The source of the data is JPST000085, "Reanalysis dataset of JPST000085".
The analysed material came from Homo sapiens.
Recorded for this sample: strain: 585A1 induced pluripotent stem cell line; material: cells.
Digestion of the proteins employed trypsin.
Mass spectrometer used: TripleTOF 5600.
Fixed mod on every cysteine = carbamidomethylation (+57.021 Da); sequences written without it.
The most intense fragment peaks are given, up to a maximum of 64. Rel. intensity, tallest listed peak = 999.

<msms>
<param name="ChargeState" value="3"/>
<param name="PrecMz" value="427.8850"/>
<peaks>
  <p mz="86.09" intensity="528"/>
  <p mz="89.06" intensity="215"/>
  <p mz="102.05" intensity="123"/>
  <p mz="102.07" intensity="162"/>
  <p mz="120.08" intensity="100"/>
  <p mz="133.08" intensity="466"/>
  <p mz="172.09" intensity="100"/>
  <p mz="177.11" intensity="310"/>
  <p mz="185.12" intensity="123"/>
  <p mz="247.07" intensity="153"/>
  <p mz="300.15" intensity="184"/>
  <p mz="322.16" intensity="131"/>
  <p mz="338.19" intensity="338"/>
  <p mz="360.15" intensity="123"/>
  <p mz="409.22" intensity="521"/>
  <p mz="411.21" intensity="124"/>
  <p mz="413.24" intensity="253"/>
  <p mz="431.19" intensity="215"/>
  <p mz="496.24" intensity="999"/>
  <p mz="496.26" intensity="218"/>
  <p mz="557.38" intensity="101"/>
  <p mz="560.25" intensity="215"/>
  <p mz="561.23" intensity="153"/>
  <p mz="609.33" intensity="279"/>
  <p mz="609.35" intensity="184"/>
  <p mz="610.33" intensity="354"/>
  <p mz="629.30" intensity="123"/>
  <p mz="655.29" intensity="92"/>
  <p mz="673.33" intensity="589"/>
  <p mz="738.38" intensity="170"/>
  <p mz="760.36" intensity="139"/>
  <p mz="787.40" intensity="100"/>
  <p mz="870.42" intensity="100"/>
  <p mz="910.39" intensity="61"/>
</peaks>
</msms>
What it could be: {"LALDMEISAYR": "secure"}
PTMs: none
Formula: C56H92N14O18S
Mass error: -8.0 ppm
Share of listed intensity explained: 50%
Bonds covered: 6 of 10
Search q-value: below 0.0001
Protein's organism: Homo sapiens
Residues the ladder does not order: L1-D4, Y10-R11
Fragment ions:
- y2, 338.19
- y3, 409.22
- y4, 496.24
- y5, 609.33
- y6, 738.38
- b4, 413.24
- b6, 673.33
- internal-DM, 247.07
- internal-ALDM, 431.19
- immonium L/I, 86.09